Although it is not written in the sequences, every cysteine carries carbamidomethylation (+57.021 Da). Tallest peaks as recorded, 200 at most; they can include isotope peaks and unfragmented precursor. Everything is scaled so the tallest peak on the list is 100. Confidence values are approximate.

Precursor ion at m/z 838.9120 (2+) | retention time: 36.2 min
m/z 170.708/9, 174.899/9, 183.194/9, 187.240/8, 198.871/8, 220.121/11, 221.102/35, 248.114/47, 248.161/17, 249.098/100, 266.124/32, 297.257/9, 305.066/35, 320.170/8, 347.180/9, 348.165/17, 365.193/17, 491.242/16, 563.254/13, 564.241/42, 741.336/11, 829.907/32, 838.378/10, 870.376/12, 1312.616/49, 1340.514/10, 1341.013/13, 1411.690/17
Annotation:
y2	248.161
y4	491.242
y6	741.336
y7	870.376
y11	1312.616
y12	1411.690
b2	266.124
b3	365.193
b2-H2O	248.114
b2-NH3	249.098
b3-H2O	347.180
b3-NH3	348.165
b5-H2O	563.254
b5-NH3	564.241
p-H2O 2+	829.907
Assignment: QHVTDLLEYSNETK
P(correct): 90%
Competing matches: n/a
Modified residues: none | Monoisotopic mass: 1675.8053 Da | Error: +2.5 ppm | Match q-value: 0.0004 | Order not fixed by the main ion series: Q1-H2, T4-L7, Y9-S10, N11-E12, T13-K14

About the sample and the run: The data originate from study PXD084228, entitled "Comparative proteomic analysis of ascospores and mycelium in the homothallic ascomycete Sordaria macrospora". Organism(s): Sordaria macrospora. Digestion was done with trypsin. Spectra were acquired by HCD fragmentation; the instrument was Q Exactive HF.